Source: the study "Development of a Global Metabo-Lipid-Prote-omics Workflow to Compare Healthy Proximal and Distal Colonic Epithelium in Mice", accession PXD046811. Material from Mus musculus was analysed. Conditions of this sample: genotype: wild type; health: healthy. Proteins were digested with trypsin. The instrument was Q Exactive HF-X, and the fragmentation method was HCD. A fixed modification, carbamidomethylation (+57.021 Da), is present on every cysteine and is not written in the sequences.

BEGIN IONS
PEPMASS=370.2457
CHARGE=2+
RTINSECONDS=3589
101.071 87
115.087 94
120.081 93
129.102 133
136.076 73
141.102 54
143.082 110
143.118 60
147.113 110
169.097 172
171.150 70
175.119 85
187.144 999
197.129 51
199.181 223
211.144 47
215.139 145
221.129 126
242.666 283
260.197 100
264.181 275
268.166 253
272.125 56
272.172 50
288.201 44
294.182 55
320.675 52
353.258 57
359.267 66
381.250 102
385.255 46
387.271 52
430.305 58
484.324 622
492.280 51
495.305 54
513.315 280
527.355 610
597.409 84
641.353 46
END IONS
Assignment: AALPVIR, probability 0.99
Modified residues: none
Molecular formula: C34H62N10O8
Theoretical neutral mass: 738.4752 Da
Precursor mass error: +2.2 ppm
Explained intensity: 24%
Protein match: Synergin gamma (Synrg, Q5SV85)
Position in protein: 1097-1103
Neutral mass: 738.477 Da
Order taken from the database: none
Peak assignments: 175.12 -> y1, 288.20 -> y2, 387.27 -> y3, 484.32 -> y4, 242.67 -> y4^2, 597.41 -> y5, 143.08 -> b2, 115.09 -> a2, 381.25 -> int ALPV